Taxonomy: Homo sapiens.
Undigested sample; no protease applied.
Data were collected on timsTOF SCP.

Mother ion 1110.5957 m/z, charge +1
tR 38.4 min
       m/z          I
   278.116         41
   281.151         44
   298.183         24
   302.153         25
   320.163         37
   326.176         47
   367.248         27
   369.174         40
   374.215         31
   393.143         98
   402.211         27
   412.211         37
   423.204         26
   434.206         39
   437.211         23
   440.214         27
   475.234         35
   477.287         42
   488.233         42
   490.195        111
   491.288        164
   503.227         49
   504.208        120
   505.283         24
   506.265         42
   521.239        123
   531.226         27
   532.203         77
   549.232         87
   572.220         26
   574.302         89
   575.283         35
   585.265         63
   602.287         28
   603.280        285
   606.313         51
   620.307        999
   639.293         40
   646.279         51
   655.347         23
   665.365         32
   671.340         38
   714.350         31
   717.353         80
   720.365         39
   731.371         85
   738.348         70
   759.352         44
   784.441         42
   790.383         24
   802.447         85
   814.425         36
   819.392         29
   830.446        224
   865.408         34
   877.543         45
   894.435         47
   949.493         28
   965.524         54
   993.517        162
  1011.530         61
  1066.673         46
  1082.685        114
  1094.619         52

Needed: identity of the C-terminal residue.
The residue is valine (V).

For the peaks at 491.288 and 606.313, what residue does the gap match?
Gap 115.025: aspartate (D), residue mass 115.027.

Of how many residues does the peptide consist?
The peptide has 9 residues.

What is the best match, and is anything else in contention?
#1 VKYNDPIYV, probability 0.99

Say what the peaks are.
278.116 is int YN, 281.151 is y2, 326.176 is int DPI, 374.215 is int PIY, 393.143 is int YND, 440.214 is int NDPI, 477.287 is a4, 490.195 is int YNDP, 491.288 is y4, 505.283 is b4, 521.239 is int KYND, 602.287 is b5-18, 603.280 is b5-17, 606.313 is y5, 620.307 is b5, 717.353 is b6, 720.365 is y6, 802.447 is a7, 830.446 is b7, 865.408 is y7-18, 965.524 is a8, 993.517 is b8, 1011.530 is y8

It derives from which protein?
AP-1 complex subunit beta-1 (AP1B1, Q10567), residues 326 to 334 (not unique: other genes encoding it, 1).

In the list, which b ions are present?
b4, b5, b6, b7 and b8.

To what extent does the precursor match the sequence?
Taking 1110.5830 as the calculated m/z, the error equals +11.4 ppm.

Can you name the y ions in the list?
y2, y4, y5, y6 and y8.